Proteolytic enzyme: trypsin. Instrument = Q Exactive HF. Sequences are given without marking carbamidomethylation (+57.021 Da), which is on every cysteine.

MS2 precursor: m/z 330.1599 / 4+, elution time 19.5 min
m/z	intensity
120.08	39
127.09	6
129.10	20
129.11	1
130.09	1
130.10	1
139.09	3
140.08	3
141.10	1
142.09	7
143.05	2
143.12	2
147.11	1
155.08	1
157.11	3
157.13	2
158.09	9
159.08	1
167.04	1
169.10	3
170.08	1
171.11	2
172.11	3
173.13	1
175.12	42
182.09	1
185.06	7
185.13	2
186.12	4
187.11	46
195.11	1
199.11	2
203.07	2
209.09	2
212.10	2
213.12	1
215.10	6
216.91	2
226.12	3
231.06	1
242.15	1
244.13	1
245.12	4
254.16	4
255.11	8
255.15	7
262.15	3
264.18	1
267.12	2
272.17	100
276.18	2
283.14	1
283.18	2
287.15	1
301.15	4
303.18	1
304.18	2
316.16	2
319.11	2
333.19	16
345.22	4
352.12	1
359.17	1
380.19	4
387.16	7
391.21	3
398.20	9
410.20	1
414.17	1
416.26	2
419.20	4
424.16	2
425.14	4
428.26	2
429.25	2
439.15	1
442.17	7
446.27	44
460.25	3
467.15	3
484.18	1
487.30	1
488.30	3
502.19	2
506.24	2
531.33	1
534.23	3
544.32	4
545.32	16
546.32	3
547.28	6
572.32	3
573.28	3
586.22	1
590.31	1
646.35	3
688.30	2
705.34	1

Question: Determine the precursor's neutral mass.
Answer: It is 1316.610 Da, since (m/z − 1.00728) × 4 gives that value.

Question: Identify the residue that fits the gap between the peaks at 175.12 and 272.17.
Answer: Observed difference: 97.05. Matching residue: proline (P). Residue mass: 97.05.

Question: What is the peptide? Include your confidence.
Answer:
- DDDRFPGKDPR (0.98)

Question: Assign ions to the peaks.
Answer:
272.17  y2
175.12  y1
120.08  imm. F
158.09  y1-NH3
398.20  int. PGKD
255.15  y2-NH3
387.16  int. DDR
254.16  y2-H2O
419.20  int. DRF
301.15  int. GKD
534.23  int. DDRF
572.32  y5
157.11  y1-H2O
502.19  b4
283.18  int. PGK
203.07  a2
231.06  b2
484.18  b4-H2O
129.11  imm. R

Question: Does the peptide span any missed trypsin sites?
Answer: The enzyme failed to cut after R4 and K8, giving a count of 2.